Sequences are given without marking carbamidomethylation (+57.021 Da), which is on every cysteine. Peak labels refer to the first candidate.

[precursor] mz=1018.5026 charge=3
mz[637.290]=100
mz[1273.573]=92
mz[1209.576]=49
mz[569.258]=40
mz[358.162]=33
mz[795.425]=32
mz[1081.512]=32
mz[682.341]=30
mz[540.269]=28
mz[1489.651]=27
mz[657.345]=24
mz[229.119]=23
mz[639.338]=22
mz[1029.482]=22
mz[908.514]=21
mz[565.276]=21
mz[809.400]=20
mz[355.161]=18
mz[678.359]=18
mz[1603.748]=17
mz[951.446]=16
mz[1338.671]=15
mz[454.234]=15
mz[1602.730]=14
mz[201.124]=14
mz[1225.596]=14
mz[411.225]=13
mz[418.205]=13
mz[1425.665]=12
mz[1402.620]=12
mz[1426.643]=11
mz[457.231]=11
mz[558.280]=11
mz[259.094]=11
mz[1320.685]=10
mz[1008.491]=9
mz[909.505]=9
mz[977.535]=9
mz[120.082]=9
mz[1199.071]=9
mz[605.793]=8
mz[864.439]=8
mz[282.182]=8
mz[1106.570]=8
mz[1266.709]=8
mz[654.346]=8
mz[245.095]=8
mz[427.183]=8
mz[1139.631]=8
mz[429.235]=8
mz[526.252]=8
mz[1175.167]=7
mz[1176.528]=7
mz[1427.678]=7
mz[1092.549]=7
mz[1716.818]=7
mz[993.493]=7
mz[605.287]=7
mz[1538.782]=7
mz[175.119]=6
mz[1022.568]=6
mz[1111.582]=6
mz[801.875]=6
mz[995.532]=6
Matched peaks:
y1 +R	175.119
y3 +NE	418.205
y4 +F	565.276
y5 +L	678.359
y6 +M	809.400
y8 +GY	1029.482
y9 +M[Oxidation]	1176.528
y10 +P	1273.573
y10++	637.290
y11 +E	1402.620
y12 +S	1489.651
y13 +I	1602.730
y13++	801.875
y20++	1199.071
b2 +VE	229.119
b3 +E	358.162
b4 +V	457.231
b6 +SL	657.345
b11	1225.596
b12 +I	1338.671
y10-CH4SO	1209.576
y10-CH4SO++	605.287
b5-H2O	526.252
b6-H2O	639.338
b9-H2O	993.493
b10-H2O	1092.549
b12-H2O	1320.685
a2	201.124
a4	429.235
internal-PM[Oxidation]	245.095
internal-EE	259.094
internal-PEQ	355.161
internal-PEQV	454.234
internal-PEQVD	569.258
internal-PEQVDI	682.341
Imm-F	120.082
y10-CH4SO++ 13C	605.793
Likeliest peptide: VEEVSLPEQVDIIISEPM[Oxidation]GYMLFNER
How sure: high, 99%
Chemical formula: C135H213N31O45S2
Calculated monoisotopic mass: 3052.4773 Da
Bond coverage: 17 of 25
Protein: Histone-arginine methyltransferase CARM1 (CARM1, Q86X55)
Residues: 242-267
Observed mass: 3052.486 Da
Residues the ladder does not order: V1-E2, S5-L6, P7-D11, G19-Y20, N24-E25

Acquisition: Source organism: Homo sapiens. The peptides result from digestion with trypsin. Dissociation method: HCD.